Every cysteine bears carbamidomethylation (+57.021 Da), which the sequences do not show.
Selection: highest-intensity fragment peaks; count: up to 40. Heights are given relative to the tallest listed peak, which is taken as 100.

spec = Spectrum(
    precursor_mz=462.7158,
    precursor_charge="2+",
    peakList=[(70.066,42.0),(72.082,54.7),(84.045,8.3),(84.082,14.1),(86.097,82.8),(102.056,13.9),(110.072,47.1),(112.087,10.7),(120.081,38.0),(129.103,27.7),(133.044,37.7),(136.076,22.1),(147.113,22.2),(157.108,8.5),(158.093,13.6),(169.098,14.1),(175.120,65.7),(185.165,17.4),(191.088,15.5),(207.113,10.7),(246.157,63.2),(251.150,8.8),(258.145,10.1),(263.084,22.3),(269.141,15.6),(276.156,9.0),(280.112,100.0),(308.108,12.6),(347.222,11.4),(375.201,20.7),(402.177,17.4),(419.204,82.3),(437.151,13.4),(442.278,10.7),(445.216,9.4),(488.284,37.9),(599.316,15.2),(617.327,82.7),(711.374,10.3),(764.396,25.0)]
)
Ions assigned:
immonium E-H2O 84.05
immonium L/I 86.10
immonium E 102.06
immonium R-NH3 112.09
immonium F 120.08
a1 133.04
y1-H2O 157.11
y1-NH3 158.09
y1 175.12
y2 246.16
a2 280.11
b2 308.11
y3 375.20
b3 437.15
y4 488.28
y5-H2O 599.32
y5 617.33
y6 764.40
Best hit: CFEIEAR
Estimated confidence: 99%
PTMs: only the fixed ones
Elemental formula: C39H61N11O13S
Share of listed intensity explained: 57%
Bonds covered: 6 of 6
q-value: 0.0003
Species: Streptomyces rimosus
Measured neutral mass: 923.417 Da

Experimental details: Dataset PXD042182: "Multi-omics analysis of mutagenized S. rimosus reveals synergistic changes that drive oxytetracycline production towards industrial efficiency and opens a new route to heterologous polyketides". The sample material stems from Streptomyces rimosus subsp. rimosus. Digestion enzyme: trypsin. For these measurements the instrument was Q Exactive HF. These are deconvoluted peaks, so an ion of higher charge, the precursor included, can appear at its 1+ m/z.